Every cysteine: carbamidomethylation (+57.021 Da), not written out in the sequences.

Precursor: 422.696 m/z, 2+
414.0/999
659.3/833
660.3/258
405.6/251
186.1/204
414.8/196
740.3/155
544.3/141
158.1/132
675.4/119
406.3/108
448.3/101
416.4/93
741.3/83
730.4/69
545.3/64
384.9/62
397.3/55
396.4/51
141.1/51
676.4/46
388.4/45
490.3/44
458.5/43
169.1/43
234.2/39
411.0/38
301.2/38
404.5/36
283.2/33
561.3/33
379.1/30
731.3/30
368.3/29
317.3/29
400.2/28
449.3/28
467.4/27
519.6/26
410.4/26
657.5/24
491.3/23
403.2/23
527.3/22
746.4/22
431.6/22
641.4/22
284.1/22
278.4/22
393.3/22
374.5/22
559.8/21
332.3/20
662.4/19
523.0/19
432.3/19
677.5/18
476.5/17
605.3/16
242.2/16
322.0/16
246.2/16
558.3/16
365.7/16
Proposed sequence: NADFYSK, high, 99%
Modifications: none
Formula: C38H53N9O13
Share of listed intensity explained: 60%
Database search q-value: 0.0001
Precursor neutral mass: 843.377 Da
Labelled peaks: y2+ 234.2, y3+ 397.3, y4+ 544.3, y5+ 659.3, y6+ 730.4, b2+ 186.1, b3+ 301.2, b4+ 448.3, y4-NH3+ 527.3, y5-H2O+ 641.4, b2-NH3+ 169.1, b3-H2O+ 283.2, a2+ 158.1, prec-H2O++ 414.0, b4+ isotope 449.3, y4+ isotope 545.3, y5+ isotope 660.3, y6+ isotope 731.3

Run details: Sample: Magallana gigas. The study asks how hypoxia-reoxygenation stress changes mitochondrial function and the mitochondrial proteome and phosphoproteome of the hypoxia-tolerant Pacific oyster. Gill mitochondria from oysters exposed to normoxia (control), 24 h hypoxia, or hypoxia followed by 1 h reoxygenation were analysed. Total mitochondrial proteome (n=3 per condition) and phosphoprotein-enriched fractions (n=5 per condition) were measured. Recorded for this sample: material: gill mitochondria; extract: phosphoprotein-enriched mitochondrial proteins. Proteins were cut into peptides with trypsin. Fragment m/z values are accurate only to about 0.5.